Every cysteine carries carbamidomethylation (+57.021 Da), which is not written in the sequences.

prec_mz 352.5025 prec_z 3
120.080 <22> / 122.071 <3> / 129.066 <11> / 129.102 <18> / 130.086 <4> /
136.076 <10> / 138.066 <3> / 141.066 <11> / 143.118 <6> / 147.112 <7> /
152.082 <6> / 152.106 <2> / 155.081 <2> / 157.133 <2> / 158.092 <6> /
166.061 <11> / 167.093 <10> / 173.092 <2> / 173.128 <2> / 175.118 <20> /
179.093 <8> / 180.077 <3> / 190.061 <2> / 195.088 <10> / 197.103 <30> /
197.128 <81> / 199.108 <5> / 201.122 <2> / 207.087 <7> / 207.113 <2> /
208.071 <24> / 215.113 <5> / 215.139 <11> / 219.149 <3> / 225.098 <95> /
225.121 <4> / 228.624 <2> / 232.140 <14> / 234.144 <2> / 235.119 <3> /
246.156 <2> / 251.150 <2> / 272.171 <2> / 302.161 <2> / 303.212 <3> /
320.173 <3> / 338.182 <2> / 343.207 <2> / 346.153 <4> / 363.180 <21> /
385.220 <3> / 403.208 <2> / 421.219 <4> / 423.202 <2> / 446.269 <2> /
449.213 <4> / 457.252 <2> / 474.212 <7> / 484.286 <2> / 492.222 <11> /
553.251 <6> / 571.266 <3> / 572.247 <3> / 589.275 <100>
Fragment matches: 175.118 [y1], 232.140 [y2], 363.180 [y3], 492.222 [y4], 589.275 [y5], 158.092 [y1-NH3], 215.113 [y2-NH3], 346.153 [y3-NH3], 474.212 [y4-H2O], 571.266 [y5-H2O], 572.247 [y5-NH3], 225.121 [b2-H2O], 449.213 [b4-H2O], 215.139 [a2], 320.173 [int. LSH-H2O], 338.182 [int. LSH]
Likeliest peptide: ELSHPEMGR - very strong, 99%
Mods: none
Elemental formula: C43H70N14O15S
Calculated monoisotopic mass: 1054.4866 Da
Matched intensity: 33%
Bond coverage: 5 of 8
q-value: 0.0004
Measured neutral mass: 1054.486 Da
Stretches of unproven order: E1-H4

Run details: Proteolysis was carried out with trypsin. Data were collected with HCD fragmentation on Q Exactive HF.